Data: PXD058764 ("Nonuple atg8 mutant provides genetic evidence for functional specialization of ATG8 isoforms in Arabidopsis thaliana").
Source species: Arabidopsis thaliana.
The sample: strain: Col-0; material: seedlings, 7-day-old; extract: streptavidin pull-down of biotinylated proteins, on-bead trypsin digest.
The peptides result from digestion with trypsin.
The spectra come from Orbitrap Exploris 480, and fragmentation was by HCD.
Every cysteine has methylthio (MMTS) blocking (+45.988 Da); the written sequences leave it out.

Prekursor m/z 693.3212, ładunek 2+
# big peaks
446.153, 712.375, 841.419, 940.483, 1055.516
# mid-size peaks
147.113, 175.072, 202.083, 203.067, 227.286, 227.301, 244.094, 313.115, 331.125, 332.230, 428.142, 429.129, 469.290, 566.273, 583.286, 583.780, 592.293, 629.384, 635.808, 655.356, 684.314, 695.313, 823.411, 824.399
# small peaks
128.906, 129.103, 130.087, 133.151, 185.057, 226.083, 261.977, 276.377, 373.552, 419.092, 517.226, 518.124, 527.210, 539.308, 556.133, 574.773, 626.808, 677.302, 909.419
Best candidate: DSQDVEGGEHGKK
Probability correct: 99%
Elemental formula: C55H88N18O24
Calculated monoisotopic mass: 1384.6219 Da
Mass error: +4.3 ppm
Bond coverage: 10 of 12
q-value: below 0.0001
Measured neutral mass: 1384.628 Da
Residues whose order the peaks leave open: G8-E9, G11-K12
Annotation: y1-H2O at 129.10; y1-NH3 at 130.09; y1 at 147.11; a2 at 175.07; b2-H2O at 185.06; b2 at 203.07; internal QD at 244.09; b3-H2O at 313.12; b3 at 331.13; y3 at 332.23; b4-H2O at 428.14; b4-NH3 at 429.13; b4 at 446.15; y4 at 469.29; b5-H2O at 527.21; y11-H2O^2 at 583.29; y11-NH3^2 at 583.78; y11^2 at 592.29; y12-H2O^2 at 626.81; y12^2 at 635.81; y6 at 655.36; precursor-H2O^2 at 684.31; y7 at 712.38; y8-H2O at 823.41; y8-NH3 at 824.40; y8 at 841.42; y9 at 940.48; y10 at 1055.52